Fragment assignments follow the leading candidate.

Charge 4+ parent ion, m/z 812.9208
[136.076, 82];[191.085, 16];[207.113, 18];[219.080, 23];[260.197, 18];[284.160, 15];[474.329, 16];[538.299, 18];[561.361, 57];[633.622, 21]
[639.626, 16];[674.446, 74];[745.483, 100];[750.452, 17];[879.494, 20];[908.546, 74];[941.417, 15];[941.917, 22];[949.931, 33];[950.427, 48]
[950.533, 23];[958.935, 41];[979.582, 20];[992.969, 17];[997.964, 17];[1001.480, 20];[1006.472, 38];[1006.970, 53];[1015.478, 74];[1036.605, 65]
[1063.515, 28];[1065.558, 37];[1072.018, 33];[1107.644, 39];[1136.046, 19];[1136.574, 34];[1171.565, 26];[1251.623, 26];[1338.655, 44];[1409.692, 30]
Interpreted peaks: nothing assigned
Rank 1: unassigned

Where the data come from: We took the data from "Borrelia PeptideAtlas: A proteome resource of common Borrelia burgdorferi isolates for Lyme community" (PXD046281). The biological material was derived from Borreliella burgdorferi. Recorded for this sample: run type: fraction series; strain: B31-5A4; extract: total proteome, high pH reversed-phase fractionation; fraction: fraction 12.